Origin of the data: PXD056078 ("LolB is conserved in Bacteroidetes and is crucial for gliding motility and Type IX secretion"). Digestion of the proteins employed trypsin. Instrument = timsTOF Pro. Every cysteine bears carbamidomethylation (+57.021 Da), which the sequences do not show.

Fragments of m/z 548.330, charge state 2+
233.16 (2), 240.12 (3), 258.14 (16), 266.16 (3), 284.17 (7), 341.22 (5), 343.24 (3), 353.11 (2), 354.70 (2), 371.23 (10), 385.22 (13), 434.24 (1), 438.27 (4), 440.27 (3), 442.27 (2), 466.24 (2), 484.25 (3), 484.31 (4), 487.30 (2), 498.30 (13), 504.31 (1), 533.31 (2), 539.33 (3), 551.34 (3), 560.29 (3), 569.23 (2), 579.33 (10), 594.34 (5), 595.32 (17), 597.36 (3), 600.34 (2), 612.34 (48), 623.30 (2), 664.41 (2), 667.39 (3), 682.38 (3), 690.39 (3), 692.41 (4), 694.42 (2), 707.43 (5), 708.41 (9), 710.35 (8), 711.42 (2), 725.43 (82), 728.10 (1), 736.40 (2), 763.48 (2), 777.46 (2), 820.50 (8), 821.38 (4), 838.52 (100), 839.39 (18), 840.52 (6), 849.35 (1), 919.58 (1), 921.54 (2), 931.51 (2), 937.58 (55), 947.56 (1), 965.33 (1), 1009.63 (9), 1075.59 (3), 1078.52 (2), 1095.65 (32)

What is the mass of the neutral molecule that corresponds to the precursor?
M = (m/z − 1.00728) × 2 = 1094.645 Da.

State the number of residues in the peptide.
It contains 10 residues.

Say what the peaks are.
258.14: b3+
284.17: y2+
341.22: LLN internal
343.24: a4+
354.70: y6-NH3++
371.23: b4+
385.22: y3+
442.27: LNLT internal
466.24: NLTH internal
484.31: b5+
498.30: y4+
539.33: precursor-H2O++
594.34: y5-H2O+
595.32: y5-NH3+
612.34: y5+
694.42: b7-NH3+
707.43: y6-H2O+
708.41: y6-NH3+
725.43: y6+
820.50: y7-H2O+
838.52: y7+
919.58: y8-H2O+
937.58: y8+
1095.65: precursor+

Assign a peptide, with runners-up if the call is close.
SAVLLNLTHK (prob. 99%)